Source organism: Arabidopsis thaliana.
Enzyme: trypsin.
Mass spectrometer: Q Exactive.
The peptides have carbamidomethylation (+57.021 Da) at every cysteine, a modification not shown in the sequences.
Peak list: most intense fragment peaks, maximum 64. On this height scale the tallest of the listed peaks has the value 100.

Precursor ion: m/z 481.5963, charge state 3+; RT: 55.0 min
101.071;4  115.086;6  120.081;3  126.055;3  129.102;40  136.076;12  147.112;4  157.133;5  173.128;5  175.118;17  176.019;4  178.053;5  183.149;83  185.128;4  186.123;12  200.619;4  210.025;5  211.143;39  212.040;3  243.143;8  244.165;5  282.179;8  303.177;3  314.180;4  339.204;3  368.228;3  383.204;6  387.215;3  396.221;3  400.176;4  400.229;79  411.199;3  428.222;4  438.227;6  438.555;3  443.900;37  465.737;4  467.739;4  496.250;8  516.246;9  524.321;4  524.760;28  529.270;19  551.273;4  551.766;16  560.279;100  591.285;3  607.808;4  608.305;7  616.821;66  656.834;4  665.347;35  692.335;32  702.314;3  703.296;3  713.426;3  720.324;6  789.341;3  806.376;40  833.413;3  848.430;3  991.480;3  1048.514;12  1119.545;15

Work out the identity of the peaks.
560.279: y10²⁺; 183.149: a2; 400.229: y3; 616.821: y11²⁺; 806.376: y6; 211.143: b2; 443.900: y12³⁺; 665.347: y12²⁺; 692.335: y5; 524.760: y9²⁺; 529.270: y4; 175.118: y1; 551.766: y10-NH3²⁺; 1119.545: y10; 136.076: Y immonium; 186.123: internal GK; 1048.514: y9; 516.246: y9-NH3²⁺; 243.143: internal KN; 282.179: internal PLA; 496.250: y8²⁺; 608.305: y11-NH3²⁺; 383.204: y3-NH3; 157.133: internal LA-CO; 185.128: internal LA; 200.619: y3²⁺; 467.739: y7²⁺; 551.273: y10-H2O²⁺; 101.071: Q immonium; 656.834: y12-NH3²⁺; 524.321: internal PLAGGK; 314.180: internal AGGK; 339.204: internal PLAG; 303.177: y2; 396.221: internal PLAGG

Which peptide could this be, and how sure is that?
1. IPLAGGKNYEPQR: 99%